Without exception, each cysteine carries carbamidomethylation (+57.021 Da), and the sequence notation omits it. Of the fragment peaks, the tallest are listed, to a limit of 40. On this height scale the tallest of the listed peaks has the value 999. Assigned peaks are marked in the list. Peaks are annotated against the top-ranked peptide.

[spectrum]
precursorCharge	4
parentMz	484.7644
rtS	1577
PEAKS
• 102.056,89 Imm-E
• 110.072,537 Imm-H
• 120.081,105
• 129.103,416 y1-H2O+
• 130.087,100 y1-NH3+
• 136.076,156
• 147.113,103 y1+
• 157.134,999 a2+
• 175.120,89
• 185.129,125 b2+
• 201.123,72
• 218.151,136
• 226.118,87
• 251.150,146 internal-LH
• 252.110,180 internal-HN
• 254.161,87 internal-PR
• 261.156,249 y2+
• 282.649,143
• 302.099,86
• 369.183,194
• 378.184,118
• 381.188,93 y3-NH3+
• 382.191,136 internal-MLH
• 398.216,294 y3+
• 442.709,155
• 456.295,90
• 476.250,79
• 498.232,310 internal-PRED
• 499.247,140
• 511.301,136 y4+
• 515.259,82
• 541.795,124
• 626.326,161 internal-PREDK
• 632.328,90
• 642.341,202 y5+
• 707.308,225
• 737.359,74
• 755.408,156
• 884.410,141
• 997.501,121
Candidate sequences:
* AIPREDKEEILMLHNK - 90%
Modified residues: none
Molecular formula: C84H142N24O26S
Theoretical neutral mass: 1935.0248 Da
Error: +1.9 ppm
Taxon: Homo sapiens
Order not shown by the fragments: A1-I2, P3-L11

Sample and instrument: Species of origin: Homo sapiens. Conditions of this sample: material: primary fibroblasts; treatment: untreated control; extract: nuclear protein fraction; method: LC-MS/MS Q Exactive, data-dependent, label-free. The enzyme used for digestion was trypsin. MS2 fragmentation method: HCD.